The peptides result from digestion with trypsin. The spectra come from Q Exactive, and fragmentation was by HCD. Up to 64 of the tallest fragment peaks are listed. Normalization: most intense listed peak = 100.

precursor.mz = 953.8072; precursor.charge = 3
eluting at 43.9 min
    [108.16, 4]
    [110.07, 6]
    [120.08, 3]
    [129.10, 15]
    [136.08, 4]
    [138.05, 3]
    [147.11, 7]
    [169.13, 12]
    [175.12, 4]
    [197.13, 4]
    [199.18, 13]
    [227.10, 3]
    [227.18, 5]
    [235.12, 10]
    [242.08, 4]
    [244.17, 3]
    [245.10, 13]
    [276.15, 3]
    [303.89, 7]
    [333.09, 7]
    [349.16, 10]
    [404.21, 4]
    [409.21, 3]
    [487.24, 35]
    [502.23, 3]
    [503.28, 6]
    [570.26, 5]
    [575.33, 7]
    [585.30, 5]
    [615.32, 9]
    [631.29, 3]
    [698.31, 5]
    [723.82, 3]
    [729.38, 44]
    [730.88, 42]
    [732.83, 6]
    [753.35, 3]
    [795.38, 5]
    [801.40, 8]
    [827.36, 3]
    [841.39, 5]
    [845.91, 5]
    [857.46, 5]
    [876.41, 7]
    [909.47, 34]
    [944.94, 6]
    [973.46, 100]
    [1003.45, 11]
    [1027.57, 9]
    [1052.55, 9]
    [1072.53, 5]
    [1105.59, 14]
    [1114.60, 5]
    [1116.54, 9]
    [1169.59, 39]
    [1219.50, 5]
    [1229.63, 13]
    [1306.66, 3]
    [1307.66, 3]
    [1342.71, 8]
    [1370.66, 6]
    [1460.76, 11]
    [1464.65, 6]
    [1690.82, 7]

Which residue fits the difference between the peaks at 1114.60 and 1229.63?
Observed 115.03, residue mass 115.03, matched to aspartate (D).

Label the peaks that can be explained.
147.11	y_1+ +K
276.15	y_2+ +E
404.21	y_3+ +Q
503.28	y_4+ +V
729.38	y_6+ +PE
876.41	y_7+ +M(+15.99)
973.46	y_8+ +P
487.24	y_8++
1072.53	y_9+ +V
1169.59	y_10+ +P
585.30	y_10++
1370.66	y_12+ +SN
227.18	b_2+ +LI
575.33	b_5+ +PHN
857.46	b_8+ +PNA
1027.57	b_10+ +GL
1114.60	b_11+ +S
1229.63	b_12+ +D
615.32	b_12++
1342.71	b_13+ +L
1690.82	b_16+ +M(+15.99)SN
845.91	b_16++
129.10	y_1-H2O+
909.47	y_8-CH4SO+
1105.59	y_10-CH4SO+
1306.66	y_12-CH4SO+
199.18	a_2+
169.13	int. PV-CO
197.13	int. PV
227.10	int. PE
235.12	int. PH
245.10	int. PM(+15.99)
349.16	int. PHN
570.26	int. PM(+15.99)PEV
631.29	int. PHNPNA
698.31	int. PM(+15.99)PEVQ
110.07	imm(H)
1307.66	y_12-CH4SO+ isotope

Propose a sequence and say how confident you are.
LIPHNPNAGLSDLM(+15.99)SNPVPM(+15.99)PEVQEK
Match probability: 0.99

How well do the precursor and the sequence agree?
Calculation gives m/z 953.8054, hence an error of +1.9 ppm.

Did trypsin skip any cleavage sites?
None present.

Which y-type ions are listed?
y1, y2, y3, y4, y6, y7, y8, y9, y10 and y12.